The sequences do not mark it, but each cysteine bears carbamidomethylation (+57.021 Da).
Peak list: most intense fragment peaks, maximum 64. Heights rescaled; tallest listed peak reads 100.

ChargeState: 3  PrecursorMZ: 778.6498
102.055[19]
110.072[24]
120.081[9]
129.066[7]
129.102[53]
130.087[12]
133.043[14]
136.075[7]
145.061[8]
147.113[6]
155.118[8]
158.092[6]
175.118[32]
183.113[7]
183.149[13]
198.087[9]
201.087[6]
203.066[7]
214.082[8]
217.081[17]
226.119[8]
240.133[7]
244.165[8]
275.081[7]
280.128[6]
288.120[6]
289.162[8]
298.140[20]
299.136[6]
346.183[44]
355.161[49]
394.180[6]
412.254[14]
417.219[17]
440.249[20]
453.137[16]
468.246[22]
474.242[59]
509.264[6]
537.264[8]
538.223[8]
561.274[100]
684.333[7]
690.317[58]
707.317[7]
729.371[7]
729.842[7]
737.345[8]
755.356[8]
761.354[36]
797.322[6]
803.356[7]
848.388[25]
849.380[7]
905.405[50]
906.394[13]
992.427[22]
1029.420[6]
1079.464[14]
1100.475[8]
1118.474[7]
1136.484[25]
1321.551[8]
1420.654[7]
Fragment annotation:
ion	m/z
y1	175.12
y3	289.16
y4	346.18
y5	417.22
y6	474.24
y7	561.27
y8	690.32
y9	761.35
y10	848.39
y11	905.41
y12	992.43
y13	1079.46
y14	1136.48
b4	453.14
y1-NH3	158.09
y14-H2O	1118.47
b2-H3PO4	183.11
b3-H3PO4	298.14
b4-H3PO4	355.16
b5-H3PO4	468.25
b8-H3PO4	755.36
b11-H3PO4	1029.42
b12-H3PO4	1100.48
internal GA	129.07
internal GS	145.06
internal EA	201.09
internal SE	217.08
internal CGG	275.08
internal SEA	288.12
imm E	102.06
imm C(cam)	133.04
Assignment: S(+79.97)LDGLSEACGGAGSSGSAESGAGGGR (high, 98%)
PTMs: phosphorylation on S1
Elemental formula: C85H141N30O43PS
Theoretical neutral mass: 2332.9227 Da
Error: +2.1 ppm
Cleavages seen: 14 of 25
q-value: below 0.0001
Protein: BLOC-1-related complex subunit 6 (BORCS6, Q96GS4)
Residues: 168-193

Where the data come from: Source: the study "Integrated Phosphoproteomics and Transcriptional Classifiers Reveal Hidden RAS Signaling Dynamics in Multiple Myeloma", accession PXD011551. Species sampled: Homo sapiens. Experimental condition: health: multiple myeloma; strain: AMO-1; extract: phosphopeptide enrichment (Fe3+-IMAC). Proteins were subjected to digestion with trypsin. These are HCD spectra acquired on Q Exactive Plus.